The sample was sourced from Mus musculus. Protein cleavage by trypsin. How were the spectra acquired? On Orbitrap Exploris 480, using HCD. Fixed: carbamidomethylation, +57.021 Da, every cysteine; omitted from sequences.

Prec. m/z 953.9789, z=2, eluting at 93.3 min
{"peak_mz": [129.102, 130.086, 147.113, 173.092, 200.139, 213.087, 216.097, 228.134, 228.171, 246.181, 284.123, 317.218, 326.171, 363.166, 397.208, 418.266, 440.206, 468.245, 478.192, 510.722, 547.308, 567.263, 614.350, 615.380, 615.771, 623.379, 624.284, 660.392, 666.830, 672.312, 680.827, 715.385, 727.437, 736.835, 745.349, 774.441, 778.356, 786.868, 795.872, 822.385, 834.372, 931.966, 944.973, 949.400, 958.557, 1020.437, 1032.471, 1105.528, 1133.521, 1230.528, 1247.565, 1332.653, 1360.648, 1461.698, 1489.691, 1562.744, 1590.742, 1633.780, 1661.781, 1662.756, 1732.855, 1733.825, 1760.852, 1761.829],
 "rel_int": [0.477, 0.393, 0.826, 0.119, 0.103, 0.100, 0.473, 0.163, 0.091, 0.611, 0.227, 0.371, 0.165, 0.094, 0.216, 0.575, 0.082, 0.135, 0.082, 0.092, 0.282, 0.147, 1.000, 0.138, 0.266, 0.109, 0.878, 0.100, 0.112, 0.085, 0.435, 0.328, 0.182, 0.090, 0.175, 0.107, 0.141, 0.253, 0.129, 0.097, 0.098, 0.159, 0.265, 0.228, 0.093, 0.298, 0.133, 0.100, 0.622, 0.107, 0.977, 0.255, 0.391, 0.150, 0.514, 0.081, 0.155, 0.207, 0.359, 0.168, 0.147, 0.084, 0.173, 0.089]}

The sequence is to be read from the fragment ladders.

The neutral mass of the precursor (m/z 953.9789, 2+) is 1905.943 Da.

y series | from C-terminus | start H2O + H+ (19.018):
y1 147.113: +128.095 = K
y2 246.181: +99.068 = V
y3 317.218: +71.037 = A
y4 418.266: +101.048 = T
y5 547.308: +129.042 = E
y6 660.392: +113.084 = L/I
y7 774.441: +114.049 = N
y9 958.557: +184.116 = possibly A + L/I
Delta mass, final y ion to intact peptide (MH+): 948.39 = a stretch of undetermined residues

Stepping through the b ions from the N-terminus, beginning from a proton (1.007):
b2 216.097: +215.090 = possibly N + T, or Q + S
b3 363.166: +147.069 = F
b4 478.192: +115.026 = D
b(n) 834.372: +356.180 = a stretch of undetermined residues
b(n) 949.400: +115.028 = D
b(n) 1020.437: +71.037 = A
b(n) 1133.521: +113.084 = L/I
b(n) 1247.565: +114.044 = N
b(n) 1360.648: +113.083 = L/I
b(n) 1489.691: +129.043 = E
b(n) 1590.742: +101.051 = T
b(n) 1661.781: +71.039 = A
b(n) 1760.852: +99.071 = V
What remains between the final b ion and the whole peptide (MH+, less water)? 128.09 = K

Sequence with mass gaps: [215.090 Da]FD[356.180 Da]DALNLETAVK. I and L are not distinguished.

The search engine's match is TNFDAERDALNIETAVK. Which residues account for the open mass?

215.090 Da is TN, whose residues add up to 215.091.
356.180 Da is AER, whose residues add up to 356.181.
The whole peptide comes to 1905.943 Da, against 1905.943 measured.

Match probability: 99%
Peaks accounted for: y_1 = 147.113, y_2 = 246.181, y_3 = 317.218, y_4 = 418.266, y_5 = 547.308, y_6 = 660.392, y_7 = 774.441, y_9 = 958.557, y_13++ = 715.385, b_2 = 216.097, b_3 = 363.166, b_4 = 478.192, b_7 = 834.372, b_8 = 949.400, b_9 = 1020.437, b_9++ = 510.722, b_10 = 1133.521, b_10++ = 567.263, b_11 = 1247.565, b_11++ = 624.284, b_12 = 1360.648, b_12++ = 680.827, b_13 = 1489.691, b_13++ = 745.349, b_14 = 1590.742, b_14++ = 795.872, b_15 = 1661.781, b_16 = 1760.852, y_1-H2O = 129.102, y_1-NH3 = 130.086, y_2-H2O = 228.171, b_11-NH3 = 1230.528, b_11-NH3++ = 615.771, b_12-NH3++ = 672.312, b_13-NH3++ = 736.835, b_14-H2O++ = 786.868, b_15-H2O++ = 822.385, a_10 = 1105.528, a_12 = 1332.653, a_13 = 1461.698, a_14 = 1562.744, a_15 = 1633.780, a_16 = 1732.855, p-H2O++ = 944.973, int. TA = 173.092, int. LN-CO = 200.139, int. LN = 228.134